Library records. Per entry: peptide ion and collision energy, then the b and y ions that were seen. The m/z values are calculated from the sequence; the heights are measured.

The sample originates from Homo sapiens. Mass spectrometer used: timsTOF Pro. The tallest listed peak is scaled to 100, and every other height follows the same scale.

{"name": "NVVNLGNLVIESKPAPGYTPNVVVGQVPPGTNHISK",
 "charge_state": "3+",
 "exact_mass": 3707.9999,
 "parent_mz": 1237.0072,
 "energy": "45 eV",
 "mz": [427.2299, 1380.7845, 313.1870, 1188.6498, 1032.5598, 540.3140, 984.0334, 824.4625, 871.9810, 950.5054],
 "I": [100, 70, 67, 66, 62, 59, 54, 43, 38, 34],
 "assignment": ["b4", "b13", "b3", "b23++", "b20++", "b5", "b19++", "b8", "y17++", "y9"]}

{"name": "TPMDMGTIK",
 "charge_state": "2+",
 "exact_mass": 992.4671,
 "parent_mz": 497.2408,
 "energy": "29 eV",
 "mz": [795.3739, 418.2660, 330.1482, 892.4267, 445.1751, 664.3334, 633.2371, 549.3065],
 "I": [100, 40, 37, 37, 31, 29, 26, 16],
 "assignment": ["y7", "y4", "b3", "y8", "b4", "y6", "b6", "y5"]}

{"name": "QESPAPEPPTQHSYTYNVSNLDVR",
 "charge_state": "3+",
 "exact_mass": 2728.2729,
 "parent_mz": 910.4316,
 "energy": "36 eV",
 "mz": [995.9845, 540.2776, 345.1405, 1109.0322, 947.4581, 274.1874, 1193.0771, 650.3018, 1228.5537, 907.4050, 739.3257, 513.2303, 784.3786, 775.3495, 1236.5931, 916.4847, 1144.5508, 389.2143, 502.2984, 610.2831, 1013.9607, 1301.1144, 825.8734, 616.3413, 442.1932, 836.3785, 1079.5480, 1343.6591, 898.9318, 1180.5957, 1430.6910, 1034.4789, 703.3734],
 "I": [100, 90, 75, 72, 69, 66, 64, 57, 57, 54, 53, 52, 50, 49, 48, 47, 41, 40, 40, 38, 38, 38, 34, 33, 31, 30, 29, 26, 26, 26, 22, 13, 12],
 "assignment": ["y17++", "y9++", "b3", "y19++", "y16++", "y2", "y21++", "b12++", "b22++", "b16++", "b7", "b5", "y13++", "b14++", "y22++", "y8", "y20++", "y3", "y4", "b6", "b18++", "y23++", "b15++", "y5", "b4", "b8", "y9", "y11", "y15++", "y10", "y12", "b10", "y6"]}

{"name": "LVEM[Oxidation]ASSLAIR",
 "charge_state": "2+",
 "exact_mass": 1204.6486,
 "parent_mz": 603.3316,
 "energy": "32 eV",
 "mz": [559.3562, 342.2024, 717.4254, 864.4608, 489.2378, 993.5034, 646.3882, 560.2748],
 "I": [100, 61, 36, 35, 26, 25, 24, 21],
 "assignment": ["y5", "b3", "y7", "y8", "b4", "y9", "y6", "b5"]}

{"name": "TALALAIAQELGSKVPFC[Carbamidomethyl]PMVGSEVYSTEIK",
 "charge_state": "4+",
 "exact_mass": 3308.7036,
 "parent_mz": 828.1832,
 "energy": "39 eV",
 "mz": [1128.1000, 1112.5470, 490.2871, 541.3344, 577.3192, 982.5568, 389.2395, 740.3825, 1055.5255, 654.4185, 839.4509, 968.4935],
 "I": [100, 88, 84, 80, 80, 76, 70, 61, 52, 40, 29, 24],
 "assignment": ["b22++", "y10", "y4", "b6", "y5", "b10", "y3", "y6", "y9", "b7", "y7", "y8"]}

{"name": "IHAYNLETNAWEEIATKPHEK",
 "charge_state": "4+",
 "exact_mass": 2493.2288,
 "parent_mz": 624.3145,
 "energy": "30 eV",
 "mz": [300.1505, 510.2671, 712.3777, 1056.5109, 599.2936, 827.4152, 719.8699, 657.3173, 841.4203, 243.1290, 810.4468, 322.1874, 684.3513, 739.4097, 1052.5735, 942.4680, 638.3621, 1438.7325],
 "I": [100, 98, 87, 82, 78, 77, 74, 59, 43, 40, 36, 33, 33, 30, 30, 9, 8, 7],
 "assignment": ["b5++", "y4", "b6", "b9", "b5", "y14++", "y12++", "b11++", "b7", "b4++", "y7", "b3", "y11++", "y6", "y9", "b8", "y5", "y12"]}

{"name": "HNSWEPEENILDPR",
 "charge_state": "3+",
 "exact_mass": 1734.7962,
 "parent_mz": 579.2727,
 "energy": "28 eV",
 "mz": [654.2631, 272.1717, 339.1411, 440.6828, 618.7676, 327.6352, 541.7775, 500.2827, 727.4097, 364.2085, 613.3668, 1082.5476, 525.2205, 880.3584, 505.2041, 252.1091, 562.2256, 1009.4010, 985.4949, 856.4523, 1123.4440],
 "I": [100, 45, 40, 39, 37, 36, 35, 33, 31, 31, 26, 26, 24, 23, 20, 19, 17, 17, 16, 15, 12],
 "assignment": ["b5", "y2", "b3", "b7++", "b10++", "b5++", "y9++", "y4", "y6", "y6++", "y5", "y9", "b4", "b7", "b8++", "b2", "b9++", "b8", "y8", "y7", "b9"]}

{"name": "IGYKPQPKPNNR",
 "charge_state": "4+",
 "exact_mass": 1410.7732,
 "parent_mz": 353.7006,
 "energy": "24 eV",
 "mz": [539.8094, 500.2576, 725.4053, 912.5302, 628.3525, 853.4639],
 "I": [100, 57, 50, 50, 48, 14],
 "assignment": ["y9++", "y4", "y6", "b8", "y5", "y7"]}

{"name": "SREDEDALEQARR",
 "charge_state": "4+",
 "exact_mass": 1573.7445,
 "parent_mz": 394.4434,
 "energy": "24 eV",
 "mz": [479.7569, 330.1828, 732.2795, 422.2434, 373.1830, 402.2572, 659.3583, 488.2100, 386.7249, 803.3166, 617.2526, 530.3157],
 "I": [100, 95, 89, 76, 68, 67, 63, 60, 59, 54, 45, 34],
 "assignment": ["y8++", "y5++", "b6", "y7++", "b3", "y3", "y5", "b4", "y6++", "b7", "b5", "y4"]}

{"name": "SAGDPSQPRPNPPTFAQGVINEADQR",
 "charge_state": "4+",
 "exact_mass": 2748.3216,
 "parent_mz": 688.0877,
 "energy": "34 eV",
 "mz": [497.2411, 701.8391, 489.2416, 775.3734, 216.0979, 732.3271, 845.4112, 303.1775],
 "I": [100, 86, 81, 76, 73, 48, 45, 38],
 "assignment": ["b10++", "b14++", "y4", "b15++", "b3", "y6", "y7", "y2"]}